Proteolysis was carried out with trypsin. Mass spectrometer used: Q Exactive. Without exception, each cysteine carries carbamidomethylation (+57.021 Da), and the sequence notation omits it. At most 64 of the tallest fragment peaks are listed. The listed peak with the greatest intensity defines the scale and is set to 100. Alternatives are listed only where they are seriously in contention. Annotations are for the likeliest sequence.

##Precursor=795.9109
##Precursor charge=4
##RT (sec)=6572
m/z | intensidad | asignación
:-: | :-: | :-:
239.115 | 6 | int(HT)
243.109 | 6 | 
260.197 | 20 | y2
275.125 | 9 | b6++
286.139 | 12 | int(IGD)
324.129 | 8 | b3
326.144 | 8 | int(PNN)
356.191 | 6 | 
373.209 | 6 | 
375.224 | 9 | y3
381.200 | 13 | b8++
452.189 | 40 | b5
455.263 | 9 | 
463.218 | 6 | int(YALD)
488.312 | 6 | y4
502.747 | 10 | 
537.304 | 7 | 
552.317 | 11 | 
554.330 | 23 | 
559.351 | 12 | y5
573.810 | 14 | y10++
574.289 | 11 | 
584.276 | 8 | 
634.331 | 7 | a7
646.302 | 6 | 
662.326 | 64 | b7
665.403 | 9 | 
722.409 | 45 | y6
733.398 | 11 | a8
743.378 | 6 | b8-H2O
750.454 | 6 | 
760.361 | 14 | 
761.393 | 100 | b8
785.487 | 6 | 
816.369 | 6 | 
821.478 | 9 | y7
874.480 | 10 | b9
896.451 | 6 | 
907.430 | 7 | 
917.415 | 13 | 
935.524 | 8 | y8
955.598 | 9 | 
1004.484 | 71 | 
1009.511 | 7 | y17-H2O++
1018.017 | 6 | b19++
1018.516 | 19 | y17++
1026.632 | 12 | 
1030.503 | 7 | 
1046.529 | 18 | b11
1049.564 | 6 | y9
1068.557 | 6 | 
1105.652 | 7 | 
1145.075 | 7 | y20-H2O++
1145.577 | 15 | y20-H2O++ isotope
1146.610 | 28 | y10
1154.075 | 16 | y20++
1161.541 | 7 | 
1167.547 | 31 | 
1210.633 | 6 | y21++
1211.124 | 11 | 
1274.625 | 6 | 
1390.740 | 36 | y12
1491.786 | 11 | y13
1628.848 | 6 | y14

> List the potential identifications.
  GHEGAPLVIGDVMYLHTPFPNNVYALDLK, very high
Probably co-isolated: VLQNVPVIGANIYPFWGGSPEK (3+, m/z 795.76): y3 373.209, b4 455.263, b5 554.330, b7 750.454, y7 760.361, y8 907.430, y9 1004.484, y10 1167.547